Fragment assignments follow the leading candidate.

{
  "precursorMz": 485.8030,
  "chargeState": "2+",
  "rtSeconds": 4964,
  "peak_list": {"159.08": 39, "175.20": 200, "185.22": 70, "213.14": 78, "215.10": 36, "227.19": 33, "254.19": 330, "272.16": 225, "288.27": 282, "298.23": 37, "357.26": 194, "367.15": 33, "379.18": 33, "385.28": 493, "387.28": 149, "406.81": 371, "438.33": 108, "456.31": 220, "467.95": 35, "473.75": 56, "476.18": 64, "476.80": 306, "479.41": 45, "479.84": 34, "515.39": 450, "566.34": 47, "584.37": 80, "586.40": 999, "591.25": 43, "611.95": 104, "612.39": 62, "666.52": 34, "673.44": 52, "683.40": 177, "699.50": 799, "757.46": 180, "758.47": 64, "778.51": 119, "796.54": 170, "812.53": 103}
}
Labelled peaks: b2 = 159.08 | y1 = 175.20 | b3-18 = 254.19 | b3 = 272.16 | y2 = 288.27 | a4 = 357.26 | b4 = 385.28 | y3 = 387.28 | y7^2+ = 406.81 | b5-18 = 438.33 | b5 = 456.31 | parent-18^2+ = 476.80 | y4 = 515.39 | b6-18 = 566.34 | b6 = 584.37 | y5 = 586.40 | b7-17 = 666.52 | b7 = 683.40 | y6 = 699.50 | b8-18 = 778.51 | b8 = 796.54 | y7 = 812.53
Possible identities:
#1 ASIIAQVLR (near certain)
Mods: none
Elemental formula: C43H79N13O12
Precursor error: -5.8 ppm
Share of listed intensity explained: 85%
Protein: Uncharacterized protein (AB1Y20_001099, A0AB34KAA6)
Taxon: Prymnesium parvum
Measured neutral mass: 969.591 Da
Order not fixed by the main ion series: A1-S2

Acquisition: The biological source of the sample is Prymnesium parvum. Sample conditions: strain: 12B1; material: lyophilized cell pellet; extract: tryptic peptides (urea/SDS lysate). The protein sample was treated with trypsin for digestion. Mass spectrometer Orbitrap Fusion, fragmentation CID. Fragments were measured at unit resolution, so match them within 0.5 m/z.